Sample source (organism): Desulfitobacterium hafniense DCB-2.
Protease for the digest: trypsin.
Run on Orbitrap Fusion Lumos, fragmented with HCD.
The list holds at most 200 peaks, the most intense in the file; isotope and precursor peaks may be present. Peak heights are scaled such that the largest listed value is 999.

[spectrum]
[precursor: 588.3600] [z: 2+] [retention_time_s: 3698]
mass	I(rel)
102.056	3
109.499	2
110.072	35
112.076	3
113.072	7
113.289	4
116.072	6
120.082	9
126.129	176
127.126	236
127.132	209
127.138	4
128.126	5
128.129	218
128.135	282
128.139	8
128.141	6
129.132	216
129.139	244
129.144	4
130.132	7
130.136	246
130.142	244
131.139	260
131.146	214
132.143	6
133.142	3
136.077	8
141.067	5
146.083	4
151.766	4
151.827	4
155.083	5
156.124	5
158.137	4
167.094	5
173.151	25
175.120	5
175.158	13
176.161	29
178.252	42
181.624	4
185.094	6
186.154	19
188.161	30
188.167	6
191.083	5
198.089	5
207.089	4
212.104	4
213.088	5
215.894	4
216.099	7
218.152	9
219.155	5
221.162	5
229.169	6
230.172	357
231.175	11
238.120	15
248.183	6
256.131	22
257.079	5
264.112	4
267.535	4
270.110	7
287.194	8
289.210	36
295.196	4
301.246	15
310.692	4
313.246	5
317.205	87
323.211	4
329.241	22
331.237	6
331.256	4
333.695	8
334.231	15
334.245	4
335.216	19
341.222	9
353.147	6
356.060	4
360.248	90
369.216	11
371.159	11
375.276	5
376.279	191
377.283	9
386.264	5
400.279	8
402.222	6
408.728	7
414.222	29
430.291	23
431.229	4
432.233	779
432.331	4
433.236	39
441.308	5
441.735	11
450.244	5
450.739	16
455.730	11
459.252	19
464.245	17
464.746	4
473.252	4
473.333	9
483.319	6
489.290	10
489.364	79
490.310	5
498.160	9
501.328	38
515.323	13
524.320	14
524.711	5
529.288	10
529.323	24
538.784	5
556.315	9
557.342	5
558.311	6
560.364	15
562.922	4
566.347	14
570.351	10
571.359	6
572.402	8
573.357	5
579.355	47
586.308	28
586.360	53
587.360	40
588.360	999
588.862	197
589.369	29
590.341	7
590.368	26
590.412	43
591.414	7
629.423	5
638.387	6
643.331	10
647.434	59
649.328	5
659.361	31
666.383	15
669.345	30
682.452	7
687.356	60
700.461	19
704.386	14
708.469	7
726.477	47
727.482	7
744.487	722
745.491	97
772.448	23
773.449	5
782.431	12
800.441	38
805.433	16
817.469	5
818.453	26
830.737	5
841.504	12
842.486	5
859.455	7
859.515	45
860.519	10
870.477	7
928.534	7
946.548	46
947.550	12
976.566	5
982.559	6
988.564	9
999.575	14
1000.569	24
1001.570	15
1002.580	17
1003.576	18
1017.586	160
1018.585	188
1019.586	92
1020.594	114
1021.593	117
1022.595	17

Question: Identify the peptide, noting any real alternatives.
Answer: (+229.16)-SDPGTLK(+229.16)
Certainty: very high, 99%

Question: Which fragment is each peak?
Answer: reporter ion at 126.129, reporter ion at 127.126, reporter ion at 127.132, reporter ion at 127.138, reporter ion at 128.126, reporter ion at 128.129, reporter ion at 128.135, reporter ion at 128.139, reporter ion at 128.141, reporter ion at 129.132, reporter ion at 129.139, reporter ion at 129.144, reporter ion at 130.132, reporter ion at 130.136, reporter ion at 130.142, reporter ion at 131.139, reporter ion at 131.146, reporter ion 13C at 132.143, int(PG) at 155.083, int(DP-CO) at 185.094, int(DP) at 213.088, intact tag at 230.172, intact tag 13C at 231.175, int(PGT-H2O) at 238.120, int(PGT) at 256.131, int(DPG) at 270.110, a1 at 289.210, b1 at 317.205, int(PGTL) at 369.216, int(DPGT) at 371.159, y1 at 376.279, y1 13C at 377.283, b2-H2O at 414.222, b2 at 432.233, b2 13C at 433.236, y2 at 489.364, b3 at 529.288, a4 at 558.311, y3-H2O at 572.402, parent-H2O++ at 579.355, b4 at 586.308, parent++ at 588.360, parent++ 13C at 588.862, y3 at 590.412, y3 13C at 591.414, y4-H2O at 629.423, y4 at 647.434, a5 at 659.361, b5-H2O at 669.345, b5 at 687.356, y5-H2O at 726.477, y5-H2O 13C at 727.482, y5 at 744.487, y5 13C at 745.491, a6 at 772.448, a6 13C at 773.449, b6-H2O at 782.431, b6 at 800.441, y6-H2O at 841.504, y6-NH3 at 842.486, y6 at 859.515, y6 13C at 860.519

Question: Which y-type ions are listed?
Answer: y1, y2, y3, y4, y5 and y6.

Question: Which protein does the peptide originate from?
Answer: Flagellar motor switch protein FliG (Dhaf_4149, B8FTR5), residues 207 to 213.